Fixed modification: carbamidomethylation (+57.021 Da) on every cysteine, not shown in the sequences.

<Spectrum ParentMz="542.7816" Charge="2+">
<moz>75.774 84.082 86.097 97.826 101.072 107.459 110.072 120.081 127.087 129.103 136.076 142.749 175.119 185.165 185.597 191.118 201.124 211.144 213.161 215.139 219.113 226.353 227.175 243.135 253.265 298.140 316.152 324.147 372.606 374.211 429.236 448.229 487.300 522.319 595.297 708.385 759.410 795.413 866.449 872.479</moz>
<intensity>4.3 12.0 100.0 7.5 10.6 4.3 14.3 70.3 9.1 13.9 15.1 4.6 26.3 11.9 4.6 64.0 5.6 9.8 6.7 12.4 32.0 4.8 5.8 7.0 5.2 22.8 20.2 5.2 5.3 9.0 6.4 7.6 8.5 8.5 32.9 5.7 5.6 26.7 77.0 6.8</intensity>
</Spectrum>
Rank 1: AFASLFWSR (confidence 0.99)
Modified residues: none | Theoretical neutral mass: 1083.5502 Da | Mass error: -1.4 ppm | Intensity explained: 63% | Cleavages seen: 6 of 8 | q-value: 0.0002 | Observed mass: 1083.549 Da
Matched peaks: 175.119 y1+, 448.229 y3+, 595.297 y4+, 708.385 y5+, 795.413 y6+, 866.449 y7+, 219.113 b2+, 191.118 a2+, 201.124 internal-SL, 86.097 immonium L/I, 120.081 immonium F

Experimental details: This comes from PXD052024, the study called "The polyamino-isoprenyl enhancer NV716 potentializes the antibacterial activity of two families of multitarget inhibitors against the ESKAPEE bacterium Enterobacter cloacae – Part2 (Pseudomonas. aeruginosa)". This one is from Pseudomonas aeruginosa BWHPSA046. The sample: strain: PAO1; material: total cell lysate; extract: streptavidin enrichment of desthiobiotin-clicked proteins. Digestion of the proteins employed trypsin. Tandem mass spectra were obtained on Q Exactive Plus. Charge deconvolution was applied to those fragments whose charge was readable.